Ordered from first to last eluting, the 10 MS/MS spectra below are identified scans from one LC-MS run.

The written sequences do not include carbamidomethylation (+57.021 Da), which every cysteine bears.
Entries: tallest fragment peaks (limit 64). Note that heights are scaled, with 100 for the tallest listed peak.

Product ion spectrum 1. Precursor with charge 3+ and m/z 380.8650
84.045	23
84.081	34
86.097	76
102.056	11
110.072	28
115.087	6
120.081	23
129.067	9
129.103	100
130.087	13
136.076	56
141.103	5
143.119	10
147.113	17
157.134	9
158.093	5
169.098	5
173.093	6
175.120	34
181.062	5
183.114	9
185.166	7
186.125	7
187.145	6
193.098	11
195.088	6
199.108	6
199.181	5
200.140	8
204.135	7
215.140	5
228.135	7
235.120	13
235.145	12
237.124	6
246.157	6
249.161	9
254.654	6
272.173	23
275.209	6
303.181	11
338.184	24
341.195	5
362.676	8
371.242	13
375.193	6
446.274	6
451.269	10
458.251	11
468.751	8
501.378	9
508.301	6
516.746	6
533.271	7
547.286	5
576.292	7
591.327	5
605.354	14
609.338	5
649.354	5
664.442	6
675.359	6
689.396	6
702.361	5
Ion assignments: 175.120 (y1), 272.173 (y2), 371.242 (y3), 186.125 (y3^2+), 508.301 (y4), 254.654 (y4^2+), 605.354 (y5), 303.181 (y5^2+), 158.093 (y1-17), 102.056 (a1), 375.193 (parent-17^3+), 84.045 (imm. E-18), 84.081 (imm. K-17), 110.072 (imm. H), 136.076 (imm. Y)
Shortlist:
* EDYKPHVPR	98%

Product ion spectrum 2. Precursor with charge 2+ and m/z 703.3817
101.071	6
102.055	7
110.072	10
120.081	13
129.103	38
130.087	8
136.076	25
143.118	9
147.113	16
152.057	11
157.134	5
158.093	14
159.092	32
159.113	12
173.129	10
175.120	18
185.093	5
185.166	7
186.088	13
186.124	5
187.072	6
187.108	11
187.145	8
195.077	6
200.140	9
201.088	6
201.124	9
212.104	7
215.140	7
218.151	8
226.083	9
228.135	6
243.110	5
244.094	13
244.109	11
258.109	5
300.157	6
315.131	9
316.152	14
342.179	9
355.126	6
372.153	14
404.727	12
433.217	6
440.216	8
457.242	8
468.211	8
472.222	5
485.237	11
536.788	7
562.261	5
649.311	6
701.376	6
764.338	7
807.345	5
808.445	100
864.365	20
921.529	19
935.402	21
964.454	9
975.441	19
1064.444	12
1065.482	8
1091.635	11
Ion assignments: 175.120 (y1), 808.445 (y8), 404.727 (y8^2+), 921.529 (y9), 1091.635 (y11), 186.088 (b2), 315.131 (b3), 372.153 (b4), 485.237 (b5), 355.126 (b4-17), 468.211 (b5-17), 158.093 (a2), 457.242 (a5), 258.109 (internal AEG), 300.157 (internal EGL), 102.055 (imm. E), 110.072 (imm. H)
Shortlist:
* NAEGLLPAGHSIAR	90%
Apparently also in the isolation window: VGWEAGNMESGNR/2 at m/z 703.81, with 433.217 (y4), 472.222 (b4), 562.261 (y5), 807.345 (y7), 864.365 (y8), 935.402 (y9), 1064.444 (y10)

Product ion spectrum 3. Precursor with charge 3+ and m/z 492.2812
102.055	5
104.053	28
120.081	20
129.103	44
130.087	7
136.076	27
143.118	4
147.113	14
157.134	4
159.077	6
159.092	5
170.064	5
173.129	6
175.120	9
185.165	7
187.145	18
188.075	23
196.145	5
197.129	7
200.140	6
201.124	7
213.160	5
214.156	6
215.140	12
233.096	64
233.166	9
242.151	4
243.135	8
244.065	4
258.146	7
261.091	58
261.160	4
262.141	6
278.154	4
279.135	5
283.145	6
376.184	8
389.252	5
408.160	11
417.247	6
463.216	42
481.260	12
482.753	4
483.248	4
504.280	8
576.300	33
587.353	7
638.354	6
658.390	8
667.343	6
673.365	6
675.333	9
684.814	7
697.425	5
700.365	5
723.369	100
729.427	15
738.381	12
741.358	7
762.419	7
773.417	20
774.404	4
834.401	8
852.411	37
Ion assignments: 147.113 (y1), 278.154 (y2), 762.419 (y7), 638.354 (y12^2+), 200.140 (b2), 129.103 (y1-18), 130.087 (y1-17), 102.055 (imm. E), 104.053 (imm. M)
Shortlist:
* AKLEASLGGIKEMK	90%

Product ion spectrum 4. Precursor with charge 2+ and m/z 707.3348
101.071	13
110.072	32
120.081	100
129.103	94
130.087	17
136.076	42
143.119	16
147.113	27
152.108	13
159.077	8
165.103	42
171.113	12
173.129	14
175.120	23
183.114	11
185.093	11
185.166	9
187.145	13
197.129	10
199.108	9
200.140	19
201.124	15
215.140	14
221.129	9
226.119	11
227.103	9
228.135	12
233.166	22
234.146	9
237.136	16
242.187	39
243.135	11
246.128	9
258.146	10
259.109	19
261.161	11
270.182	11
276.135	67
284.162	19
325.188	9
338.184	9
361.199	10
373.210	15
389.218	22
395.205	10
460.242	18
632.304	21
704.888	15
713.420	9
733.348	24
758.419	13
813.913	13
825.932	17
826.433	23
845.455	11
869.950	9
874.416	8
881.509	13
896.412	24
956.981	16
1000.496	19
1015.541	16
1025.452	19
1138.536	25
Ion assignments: 147.113 (y1), 632.304 (y6), 733.348 (y7), 896.412 (y8), 1138.536 (y10), 276.135 (b2), 389.218 (b3), 1025.452 (b9), 129.103 (y1-18), 130.087 (y1-17), 258.146 (y2-17), 259.109 (b2-17), 101.071 (imm. Q), 120.081 (imm. F), 136.076 (imm. Y)
Shortlist:
* FQLEYTGADNQK	99%

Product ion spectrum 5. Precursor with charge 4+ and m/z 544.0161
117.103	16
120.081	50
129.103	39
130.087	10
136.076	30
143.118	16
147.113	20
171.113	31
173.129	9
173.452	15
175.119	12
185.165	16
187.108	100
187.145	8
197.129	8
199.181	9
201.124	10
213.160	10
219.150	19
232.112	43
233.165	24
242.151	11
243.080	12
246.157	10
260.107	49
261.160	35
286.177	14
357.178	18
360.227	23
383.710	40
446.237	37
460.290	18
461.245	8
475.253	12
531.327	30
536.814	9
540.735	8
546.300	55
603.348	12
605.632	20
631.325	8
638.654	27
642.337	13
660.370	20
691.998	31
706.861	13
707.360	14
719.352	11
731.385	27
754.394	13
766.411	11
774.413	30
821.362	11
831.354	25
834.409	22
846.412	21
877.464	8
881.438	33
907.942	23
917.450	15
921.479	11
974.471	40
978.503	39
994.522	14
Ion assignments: 147.113 (y1), 261.160 (y2), 360.227 (y3), 475.253 (y4), 603.348 (y5), 766.411 (y6), 383.710 (y6^2+), 881.438 (y7), 994.522 (y8), 754.394 (y13^2+), 834.409 (y14^2+), 907.942 (y15^2+), 605.632 (y15^3+), 638.654 (y16^3+), 691.998 (y17^3+), 260.107 (b2), 540.735 (b9^2+), 129.103 (y1-18), 130.087 (y1-17), 232.112 (a2), 120.081 (imm. F), 136.076 (imm. Y)
Shortlist:
* VCVFCGKDNVIDYKDVNK	99%

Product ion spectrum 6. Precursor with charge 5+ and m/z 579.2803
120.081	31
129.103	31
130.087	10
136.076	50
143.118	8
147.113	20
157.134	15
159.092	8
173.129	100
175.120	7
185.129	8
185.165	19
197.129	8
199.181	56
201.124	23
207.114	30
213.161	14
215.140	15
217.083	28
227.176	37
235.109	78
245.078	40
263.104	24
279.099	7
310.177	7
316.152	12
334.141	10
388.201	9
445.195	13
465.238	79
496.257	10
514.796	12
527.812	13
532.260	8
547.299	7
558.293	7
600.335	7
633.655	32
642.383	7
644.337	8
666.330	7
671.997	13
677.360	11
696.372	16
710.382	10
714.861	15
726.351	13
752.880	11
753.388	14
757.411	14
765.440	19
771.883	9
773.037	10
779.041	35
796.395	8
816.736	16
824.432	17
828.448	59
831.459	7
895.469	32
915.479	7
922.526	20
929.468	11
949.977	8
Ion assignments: 147.113 (y1), 831.459 (y8), 558.293 (y10^2+), 666.330 (y12^2+), 714.861 (y13^2+), 771.883 (y14^2+), 949.977 (y17^2+), 633.655 (y17^3+), 671.997 (y18^3+), 726.351 (y19^3+), 779.041 (y21^3+), 816.736 (y22^3+), 201.124 (b2), 316.152 (b3), 445.195 (b4), 129.103 (y1-18), 130.087 (y1-17), 600.335 (y6-17), 173.129 (a2), 120.081 (imm. F), 136.076 (imm. Y)
Shortlist:
* SIDEIGTYDPMKNPSEFHVDAEAAKK	99%

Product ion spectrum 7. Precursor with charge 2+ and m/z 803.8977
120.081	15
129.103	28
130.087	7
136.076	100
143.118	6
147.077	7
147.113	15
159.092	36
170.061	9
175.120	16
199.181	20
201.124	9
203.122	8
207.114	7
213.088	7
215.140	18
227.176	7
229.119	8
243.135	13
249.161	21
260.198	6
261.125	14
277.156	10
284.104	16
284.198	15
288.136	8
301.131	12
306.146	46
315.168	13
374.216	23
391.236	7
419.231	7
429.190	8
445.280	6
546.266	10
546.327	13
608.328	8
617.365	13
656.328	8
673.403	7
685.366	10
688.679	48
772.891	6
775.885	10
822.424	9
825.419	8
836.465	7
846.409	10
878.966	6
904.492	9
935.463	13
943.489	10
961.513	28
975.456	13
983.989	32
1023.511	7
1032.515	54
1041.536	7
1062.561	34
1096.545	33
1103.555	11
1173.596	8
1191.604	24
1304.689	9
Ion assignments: 175.120 (y1), 685.366 (y6), 1041.536 (y9), 306.146 (b3), 1023.511 (y9-18), 288.136 (b3-18), 207.114 (a2), 120.081 (imm. F)
Shortlist:
* FSAM(+15.99)LDQLGIDQPR	90%

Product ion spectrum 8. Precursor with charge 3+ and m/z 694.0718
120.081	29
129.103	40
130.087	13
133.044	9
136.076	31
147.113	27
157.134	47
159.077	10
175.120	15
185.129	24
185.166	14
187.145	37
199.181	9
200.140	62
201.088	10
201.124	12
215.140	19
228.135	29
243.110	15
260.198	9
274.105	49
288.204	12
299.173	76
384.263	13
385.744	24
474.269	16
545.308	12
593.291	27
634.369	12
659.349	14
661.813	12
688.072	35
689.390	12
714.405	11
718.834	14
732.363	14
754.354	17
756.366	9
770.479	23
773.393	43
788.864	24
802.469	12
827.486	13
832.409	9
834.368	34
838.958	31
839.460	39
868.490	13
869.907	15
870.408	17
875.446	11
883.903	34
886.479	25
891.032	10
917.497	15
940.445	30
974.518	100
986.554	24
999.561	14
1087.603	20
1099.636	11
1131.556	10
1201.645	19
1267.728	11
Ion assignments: 147.113 (y1), 260.198 (y2), 770.479 (y7), 385.744 (y7^2+), 986.554 (y9), 1099.636 (y10), 891.032 (y16^2+), 201.088 (b2), 868.490 (b8), 129.103 (y1-18), 130.087 (y1-17), 688.072 (parent-18^3+)
Shortlist:
* EAVKNVLNILTDPKEGVIK	90%
Apparently also in the isolation window: AINIGDLDTLAAAK/2 at m/z 693.39, with 185.129 (b2), 299.173 (b3), 802.469 (y8), 917.497 (y9), 974.518 (y10), 1087.603 (y11), 1201.645 (y12)

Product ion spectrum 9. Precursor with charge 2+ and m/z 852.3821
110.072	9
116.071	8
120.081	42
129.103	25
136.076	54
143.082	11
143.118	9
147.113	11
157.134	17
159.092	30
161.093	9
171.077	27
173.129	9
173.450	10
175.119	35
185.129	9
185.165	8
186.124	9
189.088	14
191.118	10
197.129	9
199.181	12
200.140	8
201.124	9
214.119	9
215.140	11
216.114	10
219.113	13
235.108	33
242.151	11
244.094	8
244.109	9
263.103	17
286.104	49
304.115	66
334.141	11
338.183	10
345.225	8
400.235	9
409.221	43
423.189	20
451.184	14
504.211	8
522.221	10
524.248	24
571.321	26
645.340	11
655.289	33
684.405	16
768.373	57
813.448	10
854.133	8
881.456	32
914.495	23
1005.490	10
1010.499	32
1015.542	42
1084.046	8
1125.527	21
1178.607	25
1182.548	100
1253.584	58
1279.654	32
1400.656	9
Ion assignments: 175.119 (y1), 338.183 (y2), 409.221 (y3), 524.248 (y4), 655.289 (y5), 768.373 (y6), 881.456 (y7), 1010.499 (y8), 1125.527 (y9), 1182.548 (y10), 1253.584 (y11), 1400.656 (y12), 189.088 (b2), 304.115 (b3), 451.184 (b4), 522.221 (b5), 171.077 (b2-18), 286.104 (b3-18), 504.211 (b5-18), 161.093 (a2), 423.189 (a4), 191.118 (internal FA-28), 219.113 (internal FA), 235.108 (internal AY), 244.094 (internal AGD), 263.103 (internal DF), 334.141 (internal DFA), 120.081 (imm. F), 136.076 (imm. Y)
Shortlist:
* STDFAGDEILMDAYR	99%

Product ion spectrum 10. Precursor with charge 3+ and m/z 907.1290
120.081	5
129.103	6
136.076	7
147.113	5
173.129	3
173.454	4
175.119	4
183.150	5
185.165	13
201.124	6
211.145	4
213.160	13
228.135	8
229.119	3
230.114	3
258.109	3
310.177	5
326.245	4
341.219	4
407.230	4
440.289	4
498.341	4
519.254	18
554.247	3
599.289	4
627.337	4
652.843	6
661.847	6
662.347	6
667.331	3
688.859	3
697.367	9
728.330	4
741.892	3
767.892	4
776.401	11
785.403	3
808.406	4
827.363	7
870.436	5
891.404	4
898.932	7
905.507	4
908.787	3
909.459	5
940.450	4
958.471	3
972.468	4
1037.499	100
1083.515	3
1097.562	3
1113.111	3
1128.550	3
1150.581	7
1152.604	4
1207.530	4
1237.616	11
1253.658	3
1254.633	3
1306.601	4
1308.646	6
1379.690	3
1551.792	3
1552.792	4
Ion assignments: 147.113 (y1), 310.177 (y2), 554.247 (y4), 667.331 (y5), 827.363 (y6), 940.450 (y7), 1037.499 (y8), 519.254 (y8^2+), 1150.581 (y9), 1237.616 (y10), 1308.646 (y11), 1379.690 (y12), 213.160 (b2), 326.245 (b3), 440.289 (b4), 1253.658 (b11), 627.337 (b11^2+), 741.892 (b14^2+), 785.403 (b15^2+), 129.103 (y1-18), 661.847 (b12-18^2+), 697.367 (b13-18^2+), 1551.792 (b15-18), 1552.792 (b15-17), 776.401 (b15-18^2+), 185.165 (a2), 173.129 (internal SI-28), 183.150 (internal IP-28), 201.124 (internal SI), 211.145 (internal IP), 228.135 (internal IN), 229.119 (internal LD), 230.114 (internal SAA), 341.219 (internal LIN), 599.289 (internal PLCLD), 728.330 (internal PLCLDE), 136.076 (imm. Y), 662.347 (b12-18^2+ M+1)
Shortlist:
* VLINIQHYGNTSAASIPLCLDEYK	99%

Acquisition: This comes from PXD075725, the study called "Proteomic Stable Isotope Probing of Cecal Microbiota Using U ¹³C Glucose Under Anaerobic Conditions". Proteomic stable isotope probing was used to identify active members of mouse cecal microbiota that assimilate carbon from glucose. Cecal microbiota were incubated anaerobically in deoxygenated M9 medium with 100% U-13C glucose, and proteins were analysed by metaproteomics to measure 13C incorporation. Experimental condition: organism: mouse cecal microbiota; treatment: 100% U-13C glucose labelling; medium: deoxygenated M9 medium with 0.3 g/L sodium thioglycolate; setting: anaerobic incubation. Digestion protease: trypsin. Note that the data were acquired on Orbitrap Fusion Lumos with HCD fragmentation.